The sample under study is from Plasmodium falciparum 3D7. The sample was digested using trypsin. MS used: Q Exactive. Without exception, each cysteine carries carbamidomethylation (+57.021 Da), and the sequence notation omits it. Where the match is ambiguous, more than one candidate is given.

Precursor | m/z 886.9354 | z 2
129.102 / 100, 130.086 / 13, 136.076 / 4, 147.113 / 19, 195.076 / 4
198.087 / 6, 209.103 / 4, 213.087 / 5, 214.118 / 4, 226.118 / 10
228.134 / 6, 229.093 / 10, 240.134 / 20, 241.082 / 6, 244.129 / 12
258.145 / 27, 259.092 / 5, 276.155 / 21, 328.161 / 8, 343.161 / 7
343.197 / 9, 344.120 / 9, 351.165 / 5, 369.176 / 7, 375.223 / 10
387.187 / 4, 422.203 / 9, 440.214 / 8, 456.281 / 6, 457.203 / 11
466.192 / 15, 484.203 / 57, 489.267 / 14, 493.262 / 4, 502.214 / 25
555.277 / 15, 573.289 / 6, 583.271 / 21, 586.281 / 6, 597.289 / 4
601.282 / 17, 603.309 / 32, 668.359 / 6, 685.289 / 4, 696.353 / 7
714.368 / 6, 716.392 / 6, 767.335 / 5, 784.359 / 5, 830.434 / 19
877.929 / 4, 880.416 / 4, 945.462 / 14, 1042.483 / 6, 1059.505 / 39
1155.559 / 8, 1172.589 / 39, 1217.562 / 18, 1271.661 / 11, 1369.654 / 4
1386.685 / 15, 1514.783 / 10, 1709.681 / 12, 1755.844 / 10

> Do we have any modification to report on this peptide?
Modifications to report: none.

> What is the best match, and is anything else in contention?
EEKDVINDNINNVEK (prob. 99%)

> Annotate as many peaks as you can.
147.11,y1
276.16,y2
375.22,y3
489.27,y4
603.31,y5
716.39,y6
830.43,y7
945.46,y8
1059.51,y9
1172.59,y10
1271.66,y11
1386.69,y12
1514.78,y13
259.09,b2
387.19,b3
502.21,b4
601.28,b5
714.37,b6
129.10,y1-H2O
130.09,y1-NH3
258.15,y2-H2O
586.28,y5-NH3
1042.48,y9-NH3
1155.56,y10-NH3
1369.65,y12-NH3
241.08,b2-H2O
369.18,b3-H2O
484.20,b4-H2O
583.27,b5-H2O
696.35,b6-H2O
573.29,a5
877.93,parent-H2O^2+
214.12,internal NV
228.13,internal IN
229.09,internal NN
244.13,internal KD
328.16,internal NNV
343.16,internal IND
343.20,internal KDV
344.12,internal NDN
456.28,internal KDVI
457.20,internal INDN